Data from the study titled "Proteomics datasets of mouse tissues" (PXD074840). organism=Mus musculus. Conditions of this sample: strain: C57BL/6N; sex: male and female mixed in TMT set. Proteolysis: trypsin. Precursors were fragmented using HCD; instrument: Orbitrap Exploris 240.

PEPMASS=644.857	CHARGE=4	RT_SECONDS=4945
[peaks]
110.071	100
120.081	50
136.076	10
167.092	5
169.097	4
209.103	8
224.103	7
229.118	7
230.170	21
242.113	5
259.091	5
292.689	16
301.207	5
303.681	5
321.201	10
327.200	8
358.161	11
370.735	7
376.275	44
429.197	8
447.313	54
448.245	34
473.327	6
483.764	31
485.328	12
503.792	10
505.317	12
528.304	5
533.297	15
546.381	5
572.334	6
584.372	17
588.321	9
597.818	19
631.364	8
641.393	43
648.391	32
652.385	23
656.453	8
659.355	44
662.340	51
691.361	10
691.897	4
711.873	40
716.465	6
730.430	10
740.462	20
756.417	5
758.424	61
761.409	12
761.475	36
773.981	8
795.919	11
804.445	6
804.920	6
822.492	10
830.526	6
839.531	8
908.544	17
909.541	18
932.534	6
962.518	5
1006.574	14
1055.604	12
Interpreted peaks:
376.275  y1 +K(tmt)
447.313  y2 +A
584.372  y3 +H
292.689  y3^2
641.393  y4 +G
321.201  y4^2
740.462  y5 +V
370.735  y5^2
839.531  y6 +V
1055.604  y8 +SE
528.304  y8^2
691.897  y11^2 +EVV
756.417  y12^2 +E
301.207  b1 +(tmt)-A
588.321  b4 +TEG
659.355  b5 +A
758.424  b6 +V
448.245  b7^2 +H
483.764  b8^2 +A
533.297  b9^2 +V
597.818  b10^2 +E
662.340  b11^2 +E
711.873  b12^2 +V
761.409  b13^2 +V
804.920  b14^2 +S
795.919  b14-H2O^2
631.364  a5
730.430  a6
209.103  HA internal
229.118  VE internal
259.091  EE internal
358.161  VEE internal
429.197  AVEE internal
110.071  imm(H)
230.170  cleaved tag
Leading candidate: (tmt)-ATEGAVHAVEEVVSEVVGHAK(tmt)
Posterior probability: 0.99
Formula: C107[13C]8H188N28[15N]2O36 | Monoisotopic mass: 2575.4012 Da | Matched intensity: 68% | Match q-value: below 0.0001 | Source protein: Protein FAM25A (Fam25a, Q8CF02) | Residues: 20-40 | Organism: Mus musculus